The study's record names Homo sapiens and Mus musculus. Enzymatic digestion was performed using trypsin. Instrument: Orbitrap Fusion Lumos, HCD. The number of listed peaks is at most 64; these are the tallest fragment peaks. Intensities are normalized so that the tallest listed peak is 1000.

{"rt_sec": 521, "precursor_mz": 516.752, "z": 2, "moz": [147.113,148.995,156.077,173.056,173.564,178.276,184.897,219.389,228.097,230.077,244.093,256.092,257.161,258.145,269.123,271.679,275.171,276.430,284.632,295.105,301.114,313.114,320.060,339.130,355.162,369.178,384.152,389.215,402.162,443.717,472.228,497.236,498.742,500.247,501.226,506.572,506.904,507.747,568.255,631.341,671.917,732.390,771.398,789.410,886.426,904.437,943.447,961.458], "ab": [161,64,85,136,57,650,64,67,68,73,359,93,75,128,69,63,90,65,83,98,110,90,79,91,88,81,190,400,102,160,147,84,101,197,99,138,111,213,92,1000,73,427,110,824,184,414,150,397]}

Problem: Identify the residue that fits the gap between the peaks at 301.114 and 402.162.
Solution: The peaks are 101.048 apart, matching threonine (T) with residue mass 101.048.

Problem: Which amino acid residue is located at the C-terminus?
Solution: Lysine, written K.

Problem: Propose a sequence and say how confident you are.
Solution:
1) AGN(+0.98)GTLENQK (firm)

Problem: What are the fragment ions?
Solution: 147.11 = y1; 173.06 = int GN(+0.98); 230.08 = int GN(+0.98)G; 244.09 = b3; 257.16 = y2-18; 258.15 = y2-17; 275.17 = y2; 301.11 = b4; 384.15 = b5-18; 389.22 = y3; 402.16 = b5; 443.72 = y8-18^2; 472.23 = y9-18^2; 497.24 = b6-18; 500.25 = y4-18; 501.23 = y4-17; 507.75 = precursor-18^2; 631.34 = y5; 732.39 = y6; 771.40 = y7-18; 789.41 = y7; 886.43 = y8-18; 904.44 = y8; 943.45 = y9-18; 961.46 = y9

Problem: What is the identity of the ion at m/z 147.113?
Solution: The peak at m/z 147.113 comes from y1, that is, the last residue (K), charge 1+.

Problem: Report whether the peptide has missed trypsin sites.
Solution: No missed sites.